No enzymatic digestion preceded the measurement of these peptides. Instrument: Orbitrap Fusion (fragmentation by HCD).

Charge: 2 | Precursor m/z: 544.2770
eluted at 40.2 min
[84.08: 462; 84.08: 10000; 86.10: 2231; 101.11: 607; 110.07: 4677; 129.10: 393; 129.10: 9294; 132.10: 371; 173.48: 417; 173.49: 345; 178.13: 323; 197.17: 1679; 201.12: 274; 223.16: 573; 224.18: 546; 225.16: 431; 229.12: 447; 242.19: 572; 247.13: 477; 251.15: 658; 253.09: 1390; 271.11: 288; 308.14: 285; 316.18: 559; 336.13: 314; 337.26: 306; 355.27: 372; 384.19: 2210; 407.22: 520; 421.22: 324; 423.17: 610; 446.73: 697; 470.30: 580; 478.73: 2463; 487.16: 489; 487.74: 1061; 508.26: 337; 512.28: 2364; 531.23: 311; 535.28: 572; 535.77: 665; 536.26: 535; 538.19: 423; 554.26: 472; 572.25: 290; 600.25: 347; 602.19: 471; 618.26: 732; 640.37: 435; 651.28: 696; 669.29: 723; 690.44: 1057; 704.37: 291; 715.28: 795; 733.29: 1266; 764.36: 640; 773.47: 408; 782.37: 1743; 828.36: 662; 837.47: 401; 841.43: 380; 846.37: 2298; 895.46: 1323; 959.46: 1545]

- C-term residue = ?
  L/I, that is, leucine or isoleucine.

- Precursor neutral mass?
  1086.539 Da. Working: subtract the proton mass 1.00728 from the m/z, then multiply by 2.

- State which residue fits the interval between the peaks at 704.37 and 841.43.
  Here the gap is 137.06, a match for histidine (H) with its residue mass of 137.06.

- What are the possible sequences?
  KLLDSM[+15.9949]HDL (prob. 0.95)

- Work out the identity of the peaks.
  132.10 is y1, 247.13 is y2, 384.19 is y3, 531.23 is y4, 618.26 is y5, 733.29 is y6, 846.37 is y7, 959.46 is y8, 242.19 is b2, 355.27 is b3, 470.30 is b4, 704.37 is b6, 841.43 is b7, 421.22 is b7++, 478.73 is b8++, 229.12 is y2-H2O, 554.26 is y5-CH4SO, 600.25 is y5-H2O, 669.29 is y6-CH4SO, 715.28 is y6-H2O, 782.37 is y7-CH4SO, 828.36 is y7-H2O, 895.46 is y8-CH4SO, 224.18 is b2-H2O, 225.16 is b2-NH3, 337.26 is b3-H2O, 640.37 is b6-CH4SO, 101.11 is a1, 512.28 is prec-CH4SO++, 535.28 is prec-H2O++, 535.77 is prec-NH3++, 487.16 is int. DSM[+15.9949]H, 84.08 is imm(K-NH3), 86.10 is imm(L/I), 110.07 is imm(H)

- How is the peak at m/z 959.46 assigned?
  The ion observed at m/z 959.46 is y8. It represents the last 8 residues (LLDSMHDL), charge 1+.